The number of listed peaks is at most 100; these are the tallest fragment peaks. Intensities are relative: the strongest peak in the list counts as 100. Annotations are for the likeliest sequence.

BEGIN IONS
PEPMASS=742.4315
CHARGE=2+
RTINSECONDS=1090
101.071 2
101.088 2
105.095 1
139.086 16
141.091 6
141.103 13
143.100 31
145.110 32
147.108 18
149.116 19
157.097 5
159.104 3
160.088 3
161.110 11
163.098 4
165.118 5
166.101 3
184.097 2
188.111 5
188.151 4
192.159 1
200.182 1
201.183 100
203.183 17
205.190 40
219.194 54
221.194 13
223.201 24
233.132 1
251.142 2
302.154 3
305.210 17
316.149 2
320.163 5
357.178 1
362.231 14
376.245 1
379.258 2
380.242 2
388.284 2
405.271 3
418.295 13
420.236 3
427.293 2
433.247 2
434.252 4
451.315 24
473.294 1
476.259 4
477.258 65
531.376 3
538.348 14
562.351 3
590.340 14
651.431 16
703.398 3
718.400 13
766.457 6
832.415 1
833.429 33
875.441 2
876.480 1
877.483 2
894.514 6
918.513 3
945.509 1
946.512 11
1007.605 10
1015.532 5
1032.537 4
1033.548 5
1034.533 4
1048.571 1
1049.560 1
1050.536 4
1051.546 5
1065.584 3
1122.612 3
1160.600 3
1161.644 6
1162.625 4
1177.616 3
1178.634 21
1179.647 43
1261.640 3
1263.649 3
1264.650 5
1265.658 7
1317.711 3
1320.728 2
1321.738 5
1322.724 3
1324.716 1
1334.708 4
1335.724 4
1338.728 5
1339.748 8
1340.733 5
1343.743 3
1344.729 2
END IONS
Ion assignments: 451.315 = y1; 538.348 = y2; 651.431 = y3; 766.457 = y4; 894.514 = y5; 1007.605 = y6; 1122.612 = y7; 362.231 = b1; 477.258 = b2; 590.340 = b3; 718.400 = b4; 833.429 = b5; 946.512 = b6; 1033.548 = b7; 877.483 = y5-17; 1015.532 = b7-18; 562.351 = a3; 918.513 = a6; 316.149 = DLS internal; 101.071 = Imm-Q; 305.210 = tag ion
Possible peptides:
  (itraq8)-GDIQDLSK(itraq8) 99%
Elemental formula: C50[13C]14H110N16[15N]2O21
Theoretical neutral mass: 1482.8503 Da
Bonds covered: 7 of 7
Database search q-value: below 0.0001
Observed mass: 1482.848 Da

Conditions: The sample derives from Acanthochromis polyacanthus. Sample conditions: material: whole brain; time: juvenile, 5 weeks old; extract: protein, tryptic peptides, SCX fractionated; mixed channels: control and elevated CO2 (short-term, long-term, inter-generational) for sensitive and tolerant parental phenotypes. Protease used: trypsin. MS/MS acquired on Q Exactive HF.